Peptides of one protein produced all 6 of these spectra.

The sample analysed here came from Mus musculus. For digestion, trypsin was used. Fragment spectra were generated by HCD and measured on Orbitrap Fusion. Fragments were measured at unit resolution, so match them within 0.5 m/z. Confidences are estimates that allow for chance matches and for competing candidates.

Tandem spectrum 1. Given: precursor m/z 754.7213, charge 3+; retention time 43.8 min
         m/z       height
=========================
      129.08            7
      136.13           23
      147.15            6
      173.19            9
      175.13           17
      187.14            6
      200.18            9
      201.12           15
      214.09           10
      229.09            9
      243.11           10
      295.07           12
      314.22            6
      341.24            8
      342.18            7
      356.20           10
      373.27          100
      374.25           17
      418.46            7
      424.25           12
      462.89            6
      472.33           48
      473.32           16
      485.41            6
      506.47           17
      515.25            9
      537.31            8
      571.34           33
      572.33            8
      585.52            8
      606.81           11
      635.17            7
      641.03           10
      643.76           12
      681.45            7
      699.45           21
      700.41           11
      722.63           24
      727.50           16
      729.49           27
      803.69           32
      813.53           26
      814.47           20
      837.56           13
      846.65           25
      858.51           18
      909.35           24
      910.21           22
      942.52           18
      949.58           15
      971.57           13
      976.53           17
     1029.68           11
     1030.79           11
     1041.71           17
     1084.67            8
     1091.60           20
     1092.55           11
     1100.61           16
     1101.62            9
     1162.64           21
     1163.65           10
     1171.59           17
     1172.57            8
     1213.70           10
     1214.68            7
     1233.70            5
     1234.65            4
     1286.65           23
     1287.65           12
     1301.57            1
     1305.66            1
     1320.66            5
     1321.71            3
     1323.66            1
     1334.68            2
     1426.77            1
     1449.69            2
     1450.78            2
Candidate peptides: {"LDSLRAASQSAADYNQVVPTR": "99%"}
Labelled peaks: {"136.13": "Imm-Y", "175.13": "y1", "187.14": "y3++", "201.12": "a2", "229.09": "b2", "356.20": "y3-NH3", "373.27": "y3", "374.25": "y3 isotope", "472.33": "y4", "473.32": "y4 isotope", "506.47": "b10-H2O++", "515.25": "b10++", "571.34": "y5", "572.33": "y5 isotope", "681.45": "y6-H2O", "699.45": "y6", "700.41": "y6 isotope", "727.50": "b7", "803.69": "y15++", "813.53": "y7", "837.56": "b16-H2O++", "846.65": "b16++", "942.52": "b9", "976.53": "y8", "1029.68": "b10", "1091.60": "y9", "1092.55": "y9 isotope", "1100.61": "b11", "1101.62": "b11 isotope", "1162.64": "y10", "1163.65": "y10 isotope", "1171.59": "b12", "1172.57": "b12 isotope", "1233.70": "y11", "1234.65": "y11 isotope", "1286.65": "b13", "1287.65": "b13 isotope", "1320.66": "y12", "1321.71": "y12 isotope", "1449.69": "b14", "1450.78": "b14 isotope"}

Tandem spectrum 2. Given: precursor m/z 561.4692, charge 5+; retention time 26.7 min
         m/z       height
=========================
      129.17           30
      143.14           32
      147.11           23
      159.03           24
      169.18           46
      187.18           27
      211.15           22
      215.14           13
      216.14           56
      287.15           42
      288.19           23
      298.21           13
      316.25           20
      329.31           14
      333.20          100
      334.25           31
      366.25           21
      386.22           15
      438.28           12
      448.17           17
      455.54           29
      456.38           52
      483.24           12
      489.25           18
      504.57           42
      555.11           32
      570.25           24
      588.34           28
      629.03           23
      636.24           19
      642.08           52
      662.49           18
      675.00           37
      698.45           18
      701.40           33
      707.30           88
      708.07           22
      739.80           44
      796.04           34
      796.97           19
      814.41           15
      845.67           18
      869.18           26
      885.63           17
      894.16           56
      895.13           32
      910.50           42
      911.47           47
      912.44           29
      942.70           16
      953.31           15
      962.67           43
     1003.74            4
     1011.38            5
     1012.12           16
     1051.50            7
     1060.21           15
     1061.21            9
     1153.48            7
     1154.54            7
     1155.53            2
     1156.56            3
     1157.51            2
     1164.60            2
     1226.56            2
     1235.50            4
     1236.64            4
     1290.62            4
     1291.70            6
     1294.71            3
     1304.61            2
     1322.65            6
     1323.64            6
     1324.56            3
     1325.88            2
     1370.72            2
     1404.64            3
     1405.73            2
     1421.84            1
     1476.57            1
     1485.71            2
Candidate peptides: {"SQAVDSPPVSVNHYSANSHQHIDWK": "99%"}
Labelled peaks: {"129.17": "y1-H2O", "147.11": "y1", "159.03": "Imm-W", "216.14": "b2", "287.15": "b3", "316.25": "y2-NH3", "333.20": "y2", "386.22": "b4", "448.17": "y3", "483.24": "b5-H2O", "570.25": "b6-H2O", "588.34": "b6", "642.08": "y16+++", "675.00": "y17+++", "698.45": "y5", "707.30": "y18+++", "739.80": "y19+++", "869.18": "y14++", "1011.38": "y17++", "1060.21": "y18++", "1164.60": "y9", "1235.50": "y10", "1294.71": "y23++", "1322.65": "y11", "1323.64": "y11 isotope", "1485.71": "y12"}

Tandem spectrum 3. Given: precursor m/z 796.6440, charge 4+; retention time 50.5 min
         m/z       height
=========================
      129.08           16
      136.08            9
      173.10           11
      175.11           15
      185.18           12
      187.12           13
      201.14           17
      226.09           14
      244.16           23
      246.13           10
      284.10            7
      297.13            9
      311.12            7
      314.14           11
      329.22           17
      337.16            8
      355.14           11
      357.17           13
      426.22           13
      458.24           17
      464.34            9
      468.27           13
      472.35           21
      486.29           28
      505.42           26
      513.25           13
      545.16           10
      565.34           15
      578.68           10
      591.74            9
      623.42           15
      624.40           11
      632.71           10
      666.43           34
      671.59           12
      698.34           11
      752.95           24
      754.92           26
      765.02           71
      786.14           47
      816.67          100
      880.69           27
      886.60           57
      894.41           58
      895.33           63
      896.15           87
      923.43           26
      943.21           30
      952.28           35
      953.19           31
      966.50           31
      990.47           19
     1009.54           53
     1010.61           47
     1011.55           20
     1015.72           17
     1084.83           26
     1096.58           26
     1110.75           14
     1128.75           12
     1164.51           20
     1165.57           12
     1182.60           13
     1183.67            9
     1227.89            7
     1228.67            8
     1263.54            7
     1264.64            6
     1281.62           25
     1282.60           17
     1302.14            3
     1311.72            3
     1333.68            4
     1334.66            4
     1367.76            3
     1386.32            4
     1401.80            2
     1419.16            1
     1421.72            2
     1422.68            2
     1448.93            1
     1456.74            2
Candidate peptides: {"GEGLEPQAESPSVLGTPISTHSPPSQQPEAR": "99%"}
Labelled peaks: {"175.11": "y1", "187.12": "b2", "226.09": "b3-H2O", "244.16": "b3", "246.13": "y2", "329.22": "a4", "357.17": "b4", "458.24": "a5", "468.27": "b5-H2O", "472.35": "y4", "486.29": "b5", "505.42": "y9++", "565.34": "b6-H2O", "578.68": "y16+++", "816.67": "y15++", "886.60": "y17-H2O++", "895.33": "y17++", "943.21": "y27+++ or y18-H2O++", "952.28": "y18++", "1009.54": "y9", "1084.83": "y21-H2O++", "1096.58": "y10", "1164.51": "b12-H2O", "1182.60": "b12", "1183.67": "b12 isotope", "1263.54": "b13-H2O", "1281.62": "b13", "1282.60": "b13 isotope", "1334.66": "y12", "1421.72": "y13"}

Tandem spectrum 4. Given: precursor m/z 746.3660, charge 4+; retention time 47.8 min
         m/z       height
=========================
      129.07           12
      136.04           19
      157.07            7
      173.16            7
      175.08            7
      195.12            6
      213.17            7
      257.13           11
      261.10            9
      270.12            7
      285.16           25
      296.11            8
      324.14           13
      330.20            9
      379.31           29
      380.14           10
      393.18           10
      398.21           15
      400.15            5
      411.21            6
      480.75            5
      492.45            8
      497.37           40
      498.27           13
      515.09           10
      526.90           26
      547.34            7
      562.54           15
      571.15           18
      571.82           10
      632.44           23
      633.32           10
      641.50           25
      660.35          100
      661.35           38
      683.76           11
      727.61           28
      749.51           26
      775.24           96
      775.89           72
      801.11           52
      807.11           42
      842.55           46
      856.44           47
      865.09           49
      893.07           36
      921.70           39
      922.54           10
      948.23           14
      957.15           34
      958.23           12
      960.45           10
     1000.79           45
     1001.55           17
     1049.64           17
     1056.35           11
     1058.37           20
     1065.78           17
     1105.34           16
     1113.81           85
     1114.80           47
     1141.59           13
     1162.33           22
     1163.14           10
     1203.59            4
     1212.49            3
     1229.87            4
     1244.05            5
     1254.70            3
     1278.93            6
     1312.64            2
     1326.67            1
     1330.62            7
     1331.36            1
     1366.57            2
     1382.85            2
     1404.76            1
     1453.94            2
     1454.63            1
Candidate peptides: {"HFIVYPPESAIQFSYKDEENGNRGGK": "99%"}
Labelled peaks: {"129.07": "y1-H2O", "136.04": "Imm-Y", "257.13": "a2", "261.10": "y3", "285.16": "b2", "379.31": "b6++", "398.21": "b3", "400.15": "y4-NH3", "480.75": "y9++", "492.45": "b8++", "497.37": "b4", "498.27": "b4 isotope", "632.44": "a5 or y17-H2O+++", "660.35": "b5", "661.35": "b5 isotope", "683.76": "y12++", "727.61": "y13++", "775.24": "y21+++", "801.11": "y14++", "865.09": "y15++", "921.70": "y16++", "957.15": "y17++", "960.45": "y9", "1000.79": "y18++", "1058.37": "y10-NH3", "1113.81": "y20++", "1141.59": "b10", "1162.33": "y21++", "1203.59": "y11", "1244.05": "y22++", "1254.70": "b11", "1366.57": "y12", "1382.85": "b12"}

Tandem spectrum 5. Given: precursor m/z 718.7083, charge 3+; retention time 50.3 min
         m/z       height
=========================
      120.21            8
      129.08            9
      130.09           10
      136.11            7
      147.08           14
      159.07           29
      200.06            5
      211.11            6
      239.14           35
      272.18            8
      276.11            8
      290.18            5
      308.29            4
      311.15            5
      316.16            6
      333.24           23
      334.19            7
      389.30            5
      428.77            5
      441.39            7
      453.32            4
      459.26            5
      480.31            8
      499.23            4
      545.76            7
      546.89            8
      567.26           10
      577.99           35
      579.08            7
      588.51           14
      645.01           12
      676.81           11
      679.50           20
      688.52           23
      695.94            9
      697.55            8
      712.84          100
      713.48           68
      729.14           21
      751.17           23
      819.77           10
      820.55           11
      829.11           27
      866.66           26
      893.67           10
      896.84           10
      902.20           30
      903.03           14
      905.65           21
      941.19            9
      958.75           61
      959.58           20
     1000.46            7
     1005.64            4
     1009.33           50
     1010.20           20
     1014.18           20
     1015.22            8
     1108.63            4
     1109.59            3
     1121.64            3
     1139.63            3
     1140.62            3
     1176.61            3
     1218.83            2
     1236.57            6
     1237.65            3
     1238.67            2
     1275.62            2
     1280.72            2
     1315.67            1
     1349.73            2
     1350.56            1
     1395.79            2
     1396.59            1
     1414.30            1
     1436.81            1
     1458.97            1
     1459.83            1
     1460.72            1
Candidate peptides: {"HTLGGHRDATEISVLSFWK": "99%"}
Labelled peaks: {"129.08": "y1-H2O", "130.09": "y1-NH3", "147.08": "y1", "159.07": "Imm-W", "211.11": "a2", "239.14": "b2", "333.24": "y2", "480.31": "y3", "567.26": "y4", "588.51": "b11++", "645.01": "b12++", "679.50": "b13-H2O++", "688.52": "b13++", "712.84": "precursor-H2O+++", "729.14": "b14-H2O++", "829.11": "b16-H2O++", "866.66": "y7", "902.20": "y16++", "958.75": "y17++", "1009.33": "y18++", "1108.63": "y9", "1109.59": "y9 isotope", "1280.72": "y11", "1395.79": "y12", "1396.59": "y12 isotope"}

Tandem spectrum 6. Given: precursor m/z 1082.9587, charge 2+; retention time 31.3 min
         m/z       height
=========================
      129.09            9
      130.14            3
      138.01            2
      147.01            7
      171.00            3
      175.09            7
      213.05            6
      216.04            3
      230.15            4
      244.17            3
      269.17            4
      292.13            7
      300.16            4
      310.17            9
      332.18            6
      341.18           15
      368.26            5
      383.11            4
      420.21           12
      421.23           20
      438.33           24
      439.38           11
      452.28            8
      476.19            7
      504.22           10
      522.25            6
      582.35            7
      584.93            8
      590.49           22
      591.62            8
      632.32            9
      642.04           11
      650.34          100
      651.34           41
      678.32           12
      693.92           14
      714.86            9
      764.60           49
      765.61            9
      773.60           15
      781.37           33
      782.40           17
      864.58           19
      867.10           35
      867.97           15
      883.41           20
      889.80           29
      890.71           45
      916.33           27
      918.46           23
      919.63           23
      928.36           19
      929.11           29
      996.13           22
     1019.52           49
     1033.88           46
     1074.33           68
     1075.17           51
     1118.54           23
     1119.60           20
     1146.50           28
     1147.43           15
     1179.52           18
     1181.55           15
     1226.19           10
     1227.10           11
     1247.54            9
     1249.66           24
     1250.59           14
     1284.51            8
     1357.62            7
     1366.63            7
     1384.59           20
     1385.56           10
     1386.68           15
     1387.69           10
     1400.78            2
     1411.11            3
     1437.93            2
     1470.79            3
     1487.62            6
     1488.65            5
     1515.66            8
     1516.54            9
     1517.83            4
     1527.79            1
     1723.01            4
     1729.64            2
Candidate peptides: {"TSEDNMTHMVTHMPDQYK": "99%"}
Labelled peaks: {"129.09": "y1-H2O", "147.01": "y1", "171.00": "b2-H2O", "292.13": "y2-H2O", "300.16": "b3-H2O", "310.17": "y2", "420.21": "y3-H2O", "421.23": "y3-NH3", "438.33": "y3", "632.32": "y5-H2O", "650.34": "y5", "651.34": "y5 isotope", "678.32": "b6", "693.92": "y11++", "781.37": "y6", "782.40": "y6 isotope", "864.58": "b15++", "867.10": "y14++", "916.33": "b8", "918.46": "y7", "928.36": "b16++", "1019.52": "y8", "1074.33": "precursor-H2O++", "1118.54": "y9", "1119.60": "y9 isotope", "1146.50": "b10", "1147.43": "b10 isotope", "1247.54": "b11", "1249.66": "y10", "1250.59": "y10 isotope", "1366.63": "b12-H2O", "1384.59": "b12", "1385.56": "b12 isotope", "1386.68": "y11", "1387.69": "y11 isotope", "1470.79": "y12-NH3", "1515.66": "b13", "1516.54": "b13 isotope"}

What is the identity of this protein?
Rho GTPase-activating protein 21 (Arhgap21, Q6DFV3).